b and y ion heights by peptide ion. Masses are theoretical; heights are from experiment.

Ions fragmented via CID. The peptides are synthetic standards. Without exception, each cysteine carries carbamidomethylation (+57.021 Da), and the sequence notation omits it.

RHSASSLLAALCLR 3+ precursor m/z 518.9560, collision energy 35
175.119	80	y1
270.138	10	b5(2+)
281.163	50	y4(2+)
288.203	100	y2
294.167	20	b2
313.654	20	b6(2+)
316.681	40	y5(2+)
352.200	60	y6(2+)
370.196	260	b7(2+)
408.742	120	y7(2+)
426.738	959	b8(2+)
448.234	609	y3
452.236	40	b4
462.257	959	b9(2+)
465.284	30	y8(2+)
497.775	999	b10(2+)
508.800	70	y9(2+)
539.268	10	b5
554.317	390	b11(2+)
561.318	559	y4
626.300	50	b6
631.350	30	y12(2+)
632.355	509	y5
634.332	210	b12(2+)
690.874	310	b13(2+)
699.880	10	y13(2+)
703.392	480	y6
739.385	160	b7
816.476	100	y7
852.469	40	b8
923.506	20	b9
994.543	30	b10

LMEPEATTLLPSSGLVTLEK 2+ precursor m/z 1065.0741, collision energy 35
490.287	30	y4
589.356	10	y5
671.307	30	b6
759.461	20	y7
772.355	20	b7
846.493	20	y8
873.402	50	b8
878.491	260	y17(2+)
933.525	20	y9
943.012	40	y18(2+)
986.486	160	b9
1030.578	999	y10
1099.570	180	b10
1143.662	390	y11
1256.746	100	y12
1357.794	90	y13
1458.841	60	y14
1529.879	20	y15
1639.861	10	b16
1755.974	10	y17

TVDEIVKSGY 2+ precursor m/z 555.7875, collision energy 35
182.081	130	y1
201.123	210	b2
239.103	40	y2
316.150	90	b3
326.135	110	y3
436.740	20	b8(2+)
445.193	170	b4
454.230	460	y4
455.729	140	y8(2+)
465.251	170	b9(2+)
505.264	30	y9(2+)
657.345	200	b6
666.382	250	y6
785.440	80	b7
795.425	120	y7
872.472	50	b8
910.452	999	y8
929.494	180	b9

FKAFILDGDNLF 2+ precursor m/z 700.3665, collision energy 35
276.171	140	b2
279.170	170	y2
347.208	70	b3
393.213	50	y3
494.276	230	b4
504.263	40	b9(2+)
508.240	20	y4
561.285	350	b10(2+)
565.262	160	y5
607.360	919	b5
617.827	999	b11(2+)
626.832	60	y11(2+)
680.289	509	y6
720.444	779	b6
793.373	769	y7
835.471	559	b7
892.493	80	b8
906.457	290	y8
1007.520	190	b9
1053.525	60	y9
1121.563	569	b10
1124.562	140	y10
1234.647	250	b11
1252.657	20	y11

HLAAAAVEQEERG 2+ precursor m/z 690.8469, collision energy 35
232.140	20	y2
251.150	300	b2
322.187	70	b3
361.183	60	y3
393.224	90	b4
464.262	120	b5
490.226	50	y4
535.299	130	b6
618.284	90	y5
634.367	140	b7
653.331	180	b12(2+)
747.327	200	y6
763.410	70	b8
846.395	220	y7
891.468	30	b9
917.432	340	y8
988.469	270	y9
1020.511	60	b10
1059.506	350	y10
1130.544	999	y11
1149.553	20	b11
1243.628	120	y12

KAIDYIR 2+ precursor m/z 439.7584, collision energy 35
175.119	70	y1
200.139	60	b2
288.203	30	y2
296.160	40	b5(2+)
313.223	50	b3
340.192	10	y5(2+)
352.703	20	b6(2+)
428.250	220	b4
451.266	430	y3
566.293	330	y4
591.314	10	b5
679.377	639	y5
704.398	50	b6
750.414	999	y6

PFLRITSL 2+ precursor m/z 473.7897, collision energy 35
219.134	260	y2
245.128	539	b2
257.660	30	b4(2+)
314.202	80	b5(2+)
320.182	40	y3
351.729	20	y6(2+)
358.213	70	b3
364.726	270	b6(2+)
408.242	470	b7(2+)
425.263	30	y7(2+)
433.266	40	y4
514.314	100	b4
589.367	190	y5
627.398	160	b5
702.451	999	y6
728.445	430	b6
815.477	270	b7
849.519	280	y7